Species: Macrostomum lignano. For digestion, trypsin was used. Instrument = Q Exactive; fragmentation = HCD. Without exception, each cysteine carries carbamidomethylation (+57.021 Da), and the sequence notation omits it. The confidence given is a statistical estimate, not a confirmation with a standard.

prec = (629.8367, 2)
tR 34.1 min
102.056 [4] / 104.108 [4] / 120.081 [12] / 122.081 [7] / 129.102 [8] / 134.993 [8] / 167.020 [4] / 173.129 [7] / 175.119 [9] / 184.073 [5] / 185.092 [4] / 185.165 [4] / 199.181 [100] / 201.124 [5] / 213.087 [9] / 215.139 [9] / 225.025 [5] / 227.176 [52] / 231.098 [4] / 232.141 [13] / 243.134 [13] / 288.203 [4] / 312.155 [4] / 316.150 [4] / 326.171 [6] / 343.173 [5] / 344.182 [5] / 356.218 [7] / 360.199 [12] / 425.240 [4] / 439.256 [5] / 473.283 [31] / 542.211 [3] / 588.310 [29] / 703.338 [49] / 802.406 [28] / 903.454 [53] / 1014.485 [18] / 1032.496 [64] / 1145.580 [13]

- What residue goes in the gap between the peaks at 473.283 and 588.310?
  Spacing 115.027 -> aspartate (D), residue mass 115.027.

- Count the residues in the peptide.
  Residues: 11.

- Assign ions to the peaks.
  y(1) +R 175.119, y(2) +G 232.141, y(3) +Q 360.199, y(4) +I 473.283, y(5) +D 588.310, y(6) +D 703.338, y(7) +V 802.406, y(8) +T 903.454, y(9) +E 1032.496, y(10) +L 1145.580, b(2) +IL 227.176, b(3) +E 356.218, y(3)-NH3 343.173, y(9)-H2O 1014.485, b(4)-H2O 439.256, a(2) 199.181, TV-CO internal 173.129, TV internal 201.124, ET-H2O internal 213.087, LE-CO internal 215.139, ET internal 231.098, LE internal 243.134, TVD internal 316.150, LET-H2O internal 326.171, LET internal 344.182, E immonium 102.056

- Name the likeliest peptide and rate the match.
  1. ILETVDDIQGR 0.99

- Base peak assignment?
  The annotation at m/z 199.181 is a(2), which stands for the first 2 residues (IL), charge 1+, minus CO.

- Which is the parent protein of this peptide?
  SH3 domain-containing protein (BOX15_Mlig018154g1, A0A267GU25), residues 11 to 21 (not unique: other genes encoding it, 2).

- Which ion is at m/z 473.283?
  m/z 473.283 represents y(4), namely the last 4 residues (IQGR), charge 1+.

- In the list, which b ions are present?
  b2 and b3.